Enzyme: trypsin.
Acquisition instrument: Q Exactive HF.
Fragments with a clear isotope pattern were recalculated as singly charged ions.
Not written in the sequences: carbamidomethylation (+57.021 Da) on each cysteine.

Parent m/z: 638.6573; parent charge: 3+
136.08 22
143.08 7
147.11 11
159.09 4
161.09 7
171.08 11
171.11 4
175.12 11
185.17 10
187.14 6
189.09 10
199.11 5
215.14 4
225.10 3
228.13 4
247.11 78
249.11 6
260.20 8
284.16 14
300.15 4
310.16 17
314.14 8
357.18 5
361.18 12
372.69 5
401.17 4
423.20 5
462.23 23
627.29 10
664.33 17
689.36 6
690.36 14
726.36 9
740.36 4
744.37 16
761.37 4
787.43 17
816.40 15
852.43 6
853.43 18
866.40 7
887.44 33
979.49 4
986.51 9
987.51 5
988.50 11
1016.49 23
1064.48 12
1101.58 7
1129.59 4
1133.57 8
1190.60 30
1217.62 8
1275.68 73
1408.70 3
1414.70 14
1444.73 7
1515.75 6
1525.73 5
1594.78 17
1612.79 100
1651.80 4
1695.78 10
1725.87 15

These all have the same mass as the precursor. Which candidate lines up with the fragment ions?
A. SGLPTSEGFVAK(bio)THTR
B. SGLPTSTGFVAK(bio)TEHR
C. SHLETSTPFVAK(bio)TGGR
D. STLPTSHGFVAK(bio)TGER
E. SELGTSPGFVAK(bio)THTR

Select D (STLPTSHGFVAK(bio)TGER). Matched b and y fragment ions: 1 for A, 1 for B, 2 for C, 14 for D and 1 for E.

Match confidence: probable
Marked peaks:
y1: 175.12
y3: 361.18
y4: 462.23
y5: 816.40
y6: 887.44
y7: 986.51
y8: 1133.57
y9: 1190.60
y10++: 664.33
y11: 1414.70
y12: 1515.75
y13: 1612.79
y14: 1725.87
b2: 189.09
y13-H2O: 1594.78
b2-H2O: 171.08
b3-H2O: 284.16
a2: 161.09
internal-VA: 171.11
internal-TL-CO: 187.14
internal-PT: 199.11
internal-TL: 215.14
internal-SH: 225.10
internal-PTSH: 423.20
internal-PTSHGF: 627.29